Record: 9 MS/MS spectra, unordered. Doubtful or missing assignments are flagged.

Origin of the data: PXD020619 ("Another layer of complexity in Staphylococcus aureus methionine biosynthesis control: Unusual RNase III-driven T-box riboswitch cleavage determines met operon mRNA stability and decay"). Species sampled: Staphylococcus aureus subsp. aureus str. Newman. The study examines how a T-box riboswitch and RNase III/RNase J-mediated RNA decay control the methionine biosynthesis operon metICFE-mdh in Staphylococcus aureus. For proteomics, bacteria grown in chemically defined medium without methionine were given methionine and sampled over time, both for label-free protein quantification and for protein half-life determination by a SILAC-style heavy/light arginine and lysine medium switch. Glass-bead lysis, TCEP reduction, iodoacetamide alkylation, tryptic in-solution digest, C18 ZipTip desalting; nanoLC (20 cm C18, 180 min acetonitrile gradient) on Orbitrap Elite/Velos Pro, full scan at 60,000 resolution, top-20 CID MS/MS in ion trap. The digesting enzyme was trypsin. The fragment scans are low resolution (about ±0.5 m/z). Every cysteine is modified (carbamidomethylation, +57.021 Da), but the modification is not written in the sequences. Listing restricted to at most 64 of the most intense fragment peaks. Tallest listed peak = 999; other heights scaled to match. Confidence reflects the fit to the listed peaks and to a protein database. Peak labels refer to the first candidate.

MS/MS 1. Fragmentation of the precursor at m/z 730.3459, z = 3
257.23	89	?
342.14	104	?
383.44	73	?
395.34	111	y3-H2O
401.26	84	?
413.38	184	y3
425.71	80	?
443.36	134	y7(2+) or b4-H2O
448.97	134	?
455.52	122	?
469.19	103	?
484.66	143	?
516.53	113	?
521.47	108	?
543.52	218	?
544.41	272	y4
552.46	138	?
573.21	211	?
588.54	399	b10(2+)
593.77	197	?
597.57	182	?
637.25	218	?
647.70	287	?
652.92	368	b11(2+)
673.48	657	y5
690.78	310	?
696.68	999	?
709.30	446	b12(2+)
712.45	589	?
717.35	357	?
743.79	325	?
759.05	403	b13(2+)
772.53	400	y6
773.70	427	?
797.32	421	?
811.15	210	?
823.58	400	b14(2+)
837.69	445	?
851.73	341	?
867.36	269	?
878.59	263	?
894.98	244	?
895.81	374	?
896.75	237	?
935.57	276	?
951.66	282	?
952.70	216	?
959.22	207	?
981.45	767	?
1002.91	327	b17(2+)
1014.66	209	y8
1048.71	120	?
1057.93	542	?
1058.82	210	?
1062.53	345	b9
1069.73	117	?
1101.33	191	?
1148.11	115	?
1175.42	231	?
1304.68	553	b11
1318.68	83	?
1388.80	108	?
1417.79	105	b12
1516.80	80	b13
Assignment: VDM[+15.9949]VDDEELLELVEMEVR[+10.0083]
Confidence: fairly confident
Other possibilities: none
Mods: oxidation on M3 and a heavy SILAC label on R18
Cleavages seen: 8 of 17
Order not fixed by the main ion series: V1-L9, E16-V17

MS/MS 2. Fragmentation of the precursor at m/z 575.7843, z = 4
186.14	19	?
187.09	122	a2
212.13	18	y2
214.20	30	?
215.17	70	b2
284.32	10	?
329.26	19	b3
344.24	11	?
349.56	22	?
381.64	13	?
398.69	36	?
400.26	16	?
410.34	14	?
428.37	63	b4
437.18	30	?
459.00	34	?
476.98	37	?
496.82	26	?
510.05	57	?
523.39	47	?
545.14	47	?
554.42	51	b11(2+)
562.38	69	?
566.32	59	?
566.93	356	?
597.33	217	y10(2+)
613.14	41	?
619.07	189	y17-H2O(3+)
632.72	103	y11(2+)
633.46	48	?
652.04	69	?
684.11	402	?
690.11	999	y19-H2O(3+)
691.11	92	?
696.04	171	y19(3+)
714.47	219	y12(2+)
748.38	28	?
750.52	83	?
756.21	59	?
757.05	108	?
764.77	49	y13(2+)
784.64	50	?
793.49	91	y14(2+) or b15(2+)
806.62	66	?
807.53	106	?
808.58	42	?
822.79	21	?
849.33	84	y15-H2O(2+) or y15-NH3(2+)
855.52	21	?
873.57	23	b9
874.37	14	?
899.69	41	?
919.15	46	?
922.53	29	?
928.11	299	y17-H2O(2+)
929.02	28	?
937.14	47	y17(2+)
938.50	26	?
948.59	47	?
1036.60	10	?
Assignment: TINVGTEGTYAPFSFHDK[+8.0142]DGK[+8.0142]
Confidence: confident
Other possibilities: none
Mods: a heavy SILAC label on K18 and a heavy SILAC label on K21
Cleavages seen: 8 of 20
Order not fixed by the main ion series: T1-I2, G5-G8, P12-D19, G20-K21

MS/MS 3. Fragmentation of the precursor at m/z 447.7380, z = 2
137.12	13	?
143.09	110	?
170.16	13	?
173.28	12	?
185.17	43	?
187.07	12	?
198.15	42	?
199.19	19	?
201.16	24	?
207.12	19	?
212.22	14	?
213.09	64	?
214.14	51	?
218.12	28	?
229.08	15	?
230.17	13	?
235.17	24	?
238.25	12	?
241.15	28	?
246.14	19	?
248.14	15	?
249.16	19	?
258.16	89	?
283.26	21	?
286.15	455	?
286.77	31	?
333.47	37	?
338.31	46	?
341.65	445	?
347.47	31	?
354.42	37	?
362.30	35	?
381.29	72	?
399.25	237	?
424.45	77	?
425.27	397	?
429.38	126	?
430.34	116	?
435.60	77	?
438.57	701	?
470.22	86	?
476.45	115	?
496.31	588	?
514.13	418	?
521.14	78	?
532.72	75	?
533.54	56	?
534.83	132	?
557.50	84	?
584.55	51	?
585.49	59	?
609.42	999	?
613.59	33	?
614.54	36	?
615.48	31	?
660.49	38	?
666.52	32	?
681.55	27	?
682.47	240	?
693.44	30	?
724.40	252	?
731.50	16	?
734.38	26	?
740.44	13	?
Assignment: no peptide assigned

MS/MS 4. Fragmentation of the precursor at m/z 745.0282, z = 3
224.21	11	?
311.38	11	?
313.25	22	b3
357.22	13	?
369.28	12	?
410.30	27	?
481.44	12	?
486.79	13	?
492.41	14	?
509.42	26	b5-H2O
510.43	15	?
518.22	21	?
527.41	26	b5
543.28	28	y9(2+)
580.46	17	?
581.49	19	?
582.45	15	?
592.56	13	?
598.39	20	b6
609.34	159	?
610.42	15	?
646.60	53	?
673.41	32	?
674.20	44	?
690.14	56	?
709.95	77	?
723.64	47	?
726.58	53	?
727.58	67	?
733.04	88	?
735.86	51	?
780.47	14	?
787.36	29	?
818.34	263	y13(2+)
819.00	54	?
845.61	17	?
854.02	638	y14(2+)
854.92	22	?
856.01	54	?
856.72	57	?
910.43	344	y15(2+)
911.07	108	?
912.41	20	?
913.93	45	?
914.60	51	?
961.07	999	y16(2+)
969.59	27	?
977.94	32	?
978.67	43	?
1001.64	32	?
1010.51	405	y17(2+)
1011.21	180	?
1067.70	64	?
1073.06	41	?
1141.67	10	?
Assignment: VNVTLACTECGDR[+10.0083]NYITTK[+8.0142]
Confidence: confident
Other possibilities: none
Mods: a heavy SILAC label on R13 and a heavy SILAC label on K19
Cleavages seen: 6 of 18
Order not fixed by the main ion series: V1-N2, C7-C10, G11-K19

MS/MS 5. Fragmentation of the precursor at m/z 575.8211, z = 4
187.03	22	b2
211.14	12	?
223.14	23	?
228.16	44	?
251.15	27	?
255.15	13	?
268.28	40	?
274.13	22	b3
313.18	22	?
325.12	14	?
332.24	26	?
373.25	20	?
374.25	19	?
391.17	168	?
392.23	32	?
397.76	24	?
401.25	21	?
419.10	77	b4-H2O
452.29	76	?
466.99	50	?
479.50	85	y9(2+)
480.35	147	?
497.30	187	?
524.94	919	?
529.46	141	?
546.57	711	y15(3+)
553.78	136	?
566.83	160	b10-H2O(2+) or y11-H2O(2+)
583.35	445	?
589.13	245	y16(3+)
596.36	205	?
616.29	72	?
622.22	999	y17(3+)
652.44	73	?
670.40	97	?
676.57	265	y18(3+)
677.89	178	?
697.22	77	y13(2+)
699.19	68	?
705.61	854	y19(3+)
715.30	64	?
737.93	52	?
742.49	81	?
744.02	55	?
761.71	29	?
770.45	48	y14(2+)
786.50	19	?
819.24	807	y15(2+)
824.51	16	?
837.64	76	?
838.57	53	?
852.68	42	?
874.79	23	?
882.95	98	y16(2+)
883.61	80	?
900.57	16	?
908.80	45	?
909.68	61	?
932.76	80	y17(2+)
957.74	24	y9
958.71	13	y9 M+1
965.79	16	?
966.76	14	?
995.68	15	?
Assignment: ADSYVQPFEIGK[+8.0142]PIVSHVVAK[+8.0142]
Confidence: confident
Other possibilities: none
Mods: a heavy SILAC label on K12 and a heavy SILAC label on K21
Cleavages seen: 8 of 20
Order not fixed by the main ion series: A1-D2, E9-K12, P13-K21

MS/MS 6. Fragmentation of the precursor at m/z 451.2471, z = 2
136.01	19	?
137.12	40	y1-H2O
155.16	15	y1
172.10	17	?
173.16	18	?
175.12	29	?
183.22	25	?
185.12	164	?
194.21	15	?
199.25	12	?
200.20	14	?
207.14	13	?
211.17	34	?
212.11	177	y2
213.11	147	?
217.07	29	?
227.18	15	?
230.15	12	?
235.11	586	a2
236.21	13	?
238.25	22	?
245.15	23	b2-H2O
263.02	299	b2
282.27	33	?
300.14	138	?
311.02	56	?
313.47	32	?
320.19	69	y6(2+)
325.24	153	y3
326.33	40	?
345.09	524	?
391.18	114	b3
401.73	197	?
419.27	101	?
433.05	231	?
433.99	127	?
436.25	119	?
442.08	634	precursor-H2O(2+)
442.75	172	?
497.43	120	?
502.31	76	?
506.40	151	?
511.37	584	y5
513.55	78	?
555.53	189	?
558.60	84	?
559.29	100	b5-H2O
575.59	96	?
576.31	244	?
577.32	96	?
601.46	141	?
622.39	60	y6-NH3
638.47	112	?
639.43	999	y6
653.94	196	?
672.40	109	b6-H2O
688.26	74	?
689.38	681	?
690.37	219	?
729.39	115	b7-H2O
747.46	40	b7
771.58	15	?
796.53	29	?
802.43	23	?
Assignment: DFQSVIGK[+8.0142]
Confidence: confident
Other possibilities: none
Mods: a heavy SILAC label on K8
Cleavages seen: 5 of 7
Order not fixed by the main ion series: D1-F2, S4-V5

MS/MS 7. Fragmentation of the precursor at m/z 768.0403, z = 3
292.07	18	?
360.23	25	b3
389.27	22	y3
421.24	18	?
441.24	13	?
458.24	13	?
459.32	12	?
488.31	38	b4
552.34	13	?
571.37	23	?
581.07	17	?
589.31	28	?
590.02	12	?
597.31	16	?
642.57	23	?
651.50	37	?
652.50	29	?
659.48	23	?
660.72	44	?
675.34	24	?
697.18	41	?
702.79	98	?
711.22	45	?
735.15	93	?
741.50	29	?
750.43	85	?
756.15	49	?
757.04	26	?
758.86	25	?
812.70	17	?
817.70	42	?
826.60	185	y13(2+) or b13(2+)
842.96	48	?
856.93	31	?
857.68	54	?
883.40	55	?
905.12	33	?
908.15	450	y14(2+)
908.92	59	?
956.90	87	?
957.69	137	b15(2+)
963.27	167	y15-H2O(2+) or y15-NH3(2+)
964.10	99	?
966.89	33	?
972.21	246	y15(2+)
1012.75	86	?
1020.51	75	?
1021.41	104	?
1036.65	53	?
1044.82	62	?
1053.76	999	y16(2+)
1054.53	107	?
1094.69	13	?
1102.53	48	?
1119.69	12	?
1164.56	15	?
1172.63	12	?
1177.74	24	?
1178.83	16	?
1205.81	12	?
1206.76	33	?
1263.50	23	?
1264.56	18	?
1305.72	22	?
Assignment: [+26.0157]-VAYQYETQYNLHDVYEKL
Confidence: leaning
Other possibilities: none

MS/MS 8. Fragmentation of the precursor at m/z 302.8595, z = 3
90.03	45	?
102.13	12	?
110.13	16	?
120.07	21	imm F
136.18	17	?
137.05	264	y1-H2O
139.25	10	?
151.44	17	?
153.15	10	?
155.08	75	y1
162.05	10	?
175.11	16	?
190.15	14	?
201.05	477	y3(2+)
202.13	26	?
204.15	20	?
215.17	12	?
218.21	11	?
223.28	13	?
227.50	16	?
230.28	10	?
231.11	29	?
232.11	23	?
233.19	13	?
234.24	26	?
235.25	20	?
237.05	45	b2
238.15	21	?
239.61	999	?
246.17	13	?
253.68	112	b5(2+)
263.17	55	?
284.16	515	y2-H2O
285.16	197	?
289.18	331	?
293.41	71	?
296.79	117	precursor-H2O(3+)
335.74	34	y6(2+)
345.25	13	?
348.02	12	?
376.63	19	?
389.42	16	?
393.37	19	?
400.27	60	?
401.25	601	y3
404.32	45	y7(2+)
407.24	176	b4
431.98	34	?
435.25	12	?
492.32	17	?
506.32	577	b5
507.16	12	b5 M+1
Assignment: VHIGVVFK[+8.0142]
Confidence: confident
Other possibilities: none
Mods: a heavy SILAC label on K8
Cleavages seen: 5 of 7
Order not fixed by the main ion series: I3-G4, V6-F7

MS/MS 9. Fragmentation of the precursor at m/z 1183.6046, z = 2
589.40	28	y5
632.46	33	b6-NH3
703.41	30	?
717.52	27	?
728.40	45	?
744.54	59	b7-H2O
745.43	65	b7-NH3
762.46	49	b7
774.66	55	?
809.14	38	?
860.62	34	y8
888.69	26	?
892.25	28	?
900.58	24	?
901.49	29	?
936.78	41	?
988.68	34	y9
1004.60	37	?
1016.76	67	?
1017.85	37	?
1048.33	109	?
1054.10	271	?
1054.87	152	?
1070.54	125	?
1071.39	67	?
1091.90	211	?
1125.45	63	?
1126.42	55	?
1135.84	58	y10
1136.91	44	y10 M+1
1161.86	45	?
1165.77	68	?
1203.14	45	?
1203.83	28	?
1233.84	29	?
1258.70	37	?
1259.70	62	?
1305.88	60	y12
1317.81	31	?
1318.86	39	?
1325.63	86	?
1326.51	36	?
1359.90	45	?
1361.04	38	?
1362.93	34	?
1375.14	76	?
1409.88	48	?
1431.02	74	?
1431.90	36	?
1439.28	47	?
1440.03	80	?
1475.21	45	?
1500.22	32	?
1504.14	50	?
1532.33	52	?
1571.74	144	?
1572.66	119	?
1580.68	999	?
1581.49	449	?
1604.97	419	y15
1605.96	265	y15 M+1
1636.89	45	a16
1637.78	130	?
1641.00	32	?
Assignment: GYVNTNIPDSGIFQTGLSFGIR[+10.0083]
Confidence: tentative
Other possibilities: none